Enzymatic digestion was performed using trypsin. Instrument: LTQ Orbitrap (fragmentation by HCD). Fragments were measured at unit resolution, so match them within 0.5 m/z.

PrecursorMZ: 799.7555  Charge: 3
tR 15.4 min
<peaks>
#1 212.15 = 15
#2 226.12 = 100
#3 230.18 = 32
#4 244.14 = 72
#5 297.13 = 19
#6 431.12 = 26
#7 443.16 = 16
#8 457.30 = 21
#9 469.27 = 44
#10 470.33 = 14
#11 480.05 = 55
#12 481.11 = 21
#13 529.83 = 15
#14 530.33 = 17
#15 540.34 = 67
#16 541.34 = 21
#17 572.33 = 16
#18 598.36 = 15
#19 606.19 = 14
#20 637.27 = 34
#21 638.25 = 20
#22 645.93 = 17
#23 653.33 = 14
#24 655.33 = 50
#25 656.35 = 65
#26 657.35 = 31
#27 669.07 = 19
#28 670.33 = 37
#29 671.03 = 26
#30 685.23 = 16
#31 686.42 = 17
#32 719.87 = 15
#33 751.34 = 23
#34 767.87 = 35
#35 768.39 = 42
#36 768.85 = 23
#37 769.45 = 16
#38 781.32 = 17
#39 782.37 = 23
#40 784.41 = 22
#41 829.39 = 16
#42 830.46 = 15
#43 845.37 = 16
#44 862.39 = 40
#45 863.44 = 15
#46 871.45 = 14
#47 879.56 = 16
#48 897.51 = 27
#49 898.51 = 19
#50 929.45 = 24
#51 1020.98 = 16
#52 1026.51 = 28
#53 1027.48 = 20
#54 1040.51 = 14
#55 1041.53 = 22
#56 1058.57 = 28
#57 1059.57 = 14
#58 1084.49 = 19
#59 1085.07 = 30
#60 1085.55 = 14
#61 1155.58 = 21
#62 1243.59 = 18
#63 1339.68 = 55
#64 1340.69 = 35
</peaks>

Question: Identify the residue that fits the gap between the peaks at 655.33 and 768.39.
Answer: The gap amounts to 113.06; the matching residue is leucine or isoleucine (L/I) at residue mass 113.08.

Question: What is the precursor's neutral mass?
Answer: (m/z − 1.00728) × 3 = 2396.245 Da.

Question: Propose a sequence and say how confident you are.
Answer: TKKVTKNEEPSEEEIDAPKPK (99%)

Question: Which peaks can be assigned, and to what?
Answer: {"b(2)-H2O+": 212.15, "y(2)-H2O+": 226.12, "b(2)+": 230.18, "y(2)+": 244.14, "b(4)+": 457.30, "y(4)+": 469.27, "y(4)+ M+1": 470.33, "b(9)++": 529.83, "y(5)+": 540.34, "y(6)+": 655.33, "y(12)++": 670.33, "b(6)+ or b(12)++": 686.42, "y(7)+": 768.39, "b(7)-H2O+": 782.37, "y(8)-H2O+": 879.56, "y(8)+": 897.51, "y(8)+ M+1": 898.51, "b(8)+ or b(16)++": 929.45, "y(18)++": 1020.98, "y(9)+": 1026.51, "y(9)+ M+1": 1027.48, "b(9)-H2O+": 1040.51, "b(9)-NH3+": 1041.53, "b(9)+": 1058.57, "b(9)+ M+1": 1059.57, "y(19)++": 1084.49, "y(10)+ or b(10)+": 1155.58, "y(12)+": 1339.68, "y(12)+ M+1": 1340.69}

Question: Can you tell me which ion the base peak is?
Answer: m/z 226.12: y(2)-H2O+, the last 2 residues (PK), charge 1+ after loss of water.

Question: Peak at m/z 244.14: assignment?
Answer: The ion observed at m/z 244.14 is y(2)+. It represents the last 2 residues (PK), charge 1+.

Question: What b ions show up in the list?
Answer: b2, b4 and b9.

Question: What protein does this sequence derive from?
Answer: Nucleolar RNA helicase 2 (DDX21, Q9NR30), residues 111 to 131.